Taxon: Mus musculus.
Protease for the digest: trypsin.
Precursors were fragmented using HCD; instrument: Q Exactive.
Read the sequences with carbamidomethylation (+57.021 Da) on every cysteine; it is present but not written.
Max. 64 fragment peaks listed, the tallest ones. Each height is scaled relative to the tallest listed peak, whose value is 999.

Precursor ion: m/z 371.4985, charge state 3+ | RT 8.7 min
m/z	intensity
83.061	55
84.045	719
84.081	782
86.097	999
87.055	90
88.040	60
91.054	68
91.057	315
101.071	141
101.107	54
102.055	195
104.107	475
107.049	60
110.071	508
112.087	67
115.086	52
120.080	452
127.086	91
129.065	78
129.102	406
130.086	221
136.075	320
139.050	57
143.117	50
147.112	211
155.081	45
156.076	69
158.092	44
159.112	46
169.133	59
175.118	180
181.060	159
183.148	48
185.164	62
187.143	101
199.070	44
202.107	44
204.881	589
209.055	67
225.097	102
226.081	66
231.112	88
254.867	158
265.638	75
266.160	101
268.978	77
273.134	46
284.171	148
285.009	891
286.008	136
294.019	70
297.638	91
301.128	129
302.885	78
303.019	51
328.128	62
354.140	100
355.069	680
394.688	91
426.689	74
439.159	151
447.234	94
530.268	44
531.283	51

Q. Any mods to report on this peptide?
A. Yes, it has oxidation on M5.

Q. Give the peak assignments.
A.
84.08  immonium K-NH3
84.05  immonium E-H2O
110.07  immonium H
120.08  immonium F
129.10  y1-H2O
136.08  immonium Y
130.09  y1-NH3
147.11  y1
102.06  immonium E
284.17  y2
101.07  a1
225.10  b2-H2O
266.16  y2-H2O
354.14  b3-H2O
447.23  y3
297.64  y4^2+
87.06  immonium N
265.64  y4-CH4SO^2+
426.69  y6-H2O^2+
226.08  b2-NH3
101.11  immonium K
530.27  y4-CH4SO

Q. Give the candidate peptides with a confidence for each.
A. QNEFM[Oxidation]YHK
Confidence: 98%
Other candidates: -

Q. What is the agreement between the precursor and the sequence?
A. Computed m/z 371.4992, giving -1.8 ppm error.

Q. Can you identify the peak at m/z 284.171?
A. The annotation at m/z 284.171 is y2, which stands for the last 2 residues (HK), charge 1+.